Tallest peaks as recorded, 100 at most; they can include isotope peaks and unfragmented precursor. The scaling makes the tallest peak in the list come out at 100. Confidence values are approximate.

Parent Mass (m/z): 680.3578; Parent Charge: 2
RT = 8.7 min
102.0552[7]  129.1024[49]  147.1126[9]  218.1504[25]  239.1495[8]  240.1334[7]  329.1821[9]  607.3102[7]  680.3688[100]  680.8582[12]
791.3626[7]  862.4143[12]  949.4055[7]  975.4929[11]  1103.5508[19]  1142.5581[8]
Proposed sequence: KQQLAEESVEAK
ID confidence: 99%
Modifications: none | Formula: C57H98N16O22 | Theoretical neutral mass: 1358.7042 Da | Precursor error: -2.3 ppm | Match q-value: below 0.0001 | Precursor neutral mass: 1358.701 Da
Ion assignments: 102.0552 = E immonium, 129.1024 = y1-H2O, 147.1126 = y1, 218.1504 = y2, 239.1495 = b2-H2O, 240.1334 = b2-NH3, 329.1821 = y3-H2O, 607.3102 = b11^2+, 791.3626 = y7, 862.4143 = y8, 975.4929 = y9, 1103.5508 = y10, 1142.5581 = b10

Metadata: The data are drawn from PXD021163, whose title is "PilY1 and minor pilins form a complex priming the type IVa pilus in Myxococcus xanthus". Sample species: Myxococcus xanthus DK 1622. Sample conditions: strain: DK1622 derivative. Protease for the digest: trypsin. For these measurements the instrument was Q Exactive.